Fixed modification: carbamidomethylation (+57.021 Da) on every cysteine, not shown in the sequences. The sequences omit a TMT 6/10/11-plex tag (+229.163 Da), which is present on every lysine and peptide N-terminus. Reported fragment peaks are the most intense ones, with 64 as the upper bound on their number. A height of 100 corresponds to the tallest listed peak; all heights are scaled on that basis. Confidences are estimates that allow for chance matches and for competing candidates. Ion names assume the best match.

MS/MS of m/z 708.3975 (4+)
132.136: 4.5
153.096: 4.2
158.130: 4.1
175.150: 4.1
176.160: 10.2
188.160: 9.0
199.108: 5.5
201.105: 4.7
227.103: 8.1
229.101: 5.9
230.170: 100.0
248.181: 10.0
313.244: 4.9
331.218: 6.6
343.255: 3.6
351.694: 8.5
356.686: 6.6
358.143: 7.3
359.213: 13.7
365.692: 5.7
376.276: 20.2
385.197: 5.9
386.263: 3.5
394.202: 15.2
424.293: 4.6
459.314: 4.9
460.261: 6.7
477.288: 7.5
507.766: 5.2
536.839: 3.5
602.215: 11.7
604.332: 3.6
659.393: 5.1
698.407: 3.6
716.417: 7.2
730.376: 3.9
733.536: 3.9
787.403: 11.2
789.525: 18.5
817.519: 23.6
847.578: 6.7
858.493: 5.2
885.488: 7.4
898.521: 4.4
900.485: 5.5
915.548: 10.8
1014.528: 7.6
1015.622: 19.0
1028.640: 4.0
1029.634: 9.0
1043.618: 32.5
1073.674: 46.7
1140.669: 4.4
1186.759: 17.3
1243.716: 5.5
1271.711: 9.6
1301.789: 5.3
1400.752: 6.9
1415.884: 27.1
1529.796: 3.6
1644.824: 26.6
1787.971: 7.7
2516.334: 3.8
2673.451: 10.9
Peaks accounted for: 376.276 = y1, 733.536 = y2, 847.578 = y3, 424.293 = y3++, 1073.674 = y5, 1186.759 = y6, 1301.789 = y7, 1787.971 = y11, 359.213 = b1, 460.261 = b2, 817.519 = b3, 1043.618 = b5, 1140.669 = b6, 1271.711 = b7, 1400.752 = b8, 1529.796 = b9, 1644.824 = b10, 885.488 = y11-H2O++, 331.218 = a1, 789.525 = a3, 1015.622 = a5, 1243.716 = a7, 358.143 = int EPM, 602.215 = int PMEED, 698.407 = int PENK, 230.170 = tag ion
ID: ETKPEPMEEDLPENKK
Reliability: 99%
Next best: none
Formula: C113[13C]16H212N24[15N]4O39S | Share of listed intensity explained: 61% | Backbone bonds with an ion: 13 of 15 | Protein match: Stress-induced-phosphoprotein 1 (STIP1, P31948) | Position in protein: 208-223 | Taxon: Homo sapiens | Measured neutral mass: 2829.561 Da

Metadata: organism=Homo sapiens. Sample conditions: material: secretome (cell culture supernatant). The digest was prepared with trypsin. The experiment used Q Exactive as its mass spectrometer.